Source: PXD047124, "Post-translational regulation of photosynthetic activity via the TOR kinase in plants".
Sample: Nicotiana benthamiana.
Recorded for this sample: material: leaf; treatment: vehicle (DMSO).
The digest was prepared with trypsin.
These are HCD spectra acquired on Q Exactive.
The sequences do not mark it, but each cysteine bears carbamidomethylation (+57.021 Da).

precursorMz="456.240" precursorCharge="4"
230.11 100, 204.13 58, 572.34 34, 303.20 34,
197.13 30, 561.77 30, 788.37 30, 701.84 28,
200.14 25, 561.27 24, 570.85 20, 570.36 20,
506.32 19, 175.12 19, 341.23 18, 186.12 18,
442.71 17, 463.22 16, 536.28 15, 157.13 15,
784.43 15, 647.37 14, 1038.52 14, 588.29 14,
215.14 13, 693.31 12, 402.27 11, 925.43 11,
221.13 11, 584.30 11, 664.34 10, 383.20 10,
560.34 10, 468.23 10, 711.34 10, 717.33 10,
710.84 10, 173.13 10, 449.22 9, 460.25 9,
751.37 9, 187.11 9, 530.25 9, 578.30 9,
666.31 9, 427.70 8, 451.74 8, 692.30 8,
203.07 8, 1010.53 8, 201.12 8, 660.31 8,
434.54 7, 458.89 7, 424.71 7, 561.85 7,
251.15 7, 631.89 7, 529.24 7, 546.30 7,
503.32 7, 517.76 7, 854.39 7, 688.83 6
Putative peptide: ALRMSGGDHIHSGTVVGK
Certainty: very strong
Not ruled out: nothing close
Modifications: none
Theoretical neutral mass: 1820.9316 Da
Intensity explained: 39%
Backbone bonds with an ion: 11 of 17
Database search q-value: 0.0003
Order not shown by the fragments: L2-R3, M4-D8, G17-K18
Interpreted peaks: y2+ 204.13; y3+ 303.20; b8+ 788.37; b14-H2O++ 701.84; b3+ 341.23; y2-H2O+ 186.12; b9++ 463.22; a2+ 157.13; y8+ 784.43; y7+ 647.37; b10+ 1038.52; b11++ 588.29; y4+ 402.27; b9+ 925.43; y17+++ 584.30; y6+ 560.34; b14++ M+1 711.34; b14++ 710.84; b15-H2O++ 751.37; y2-NH3+ 187.11; prec-H2O++++ 451.74; a10+ 1010.53; b13++ 660.31; y5+ 503.32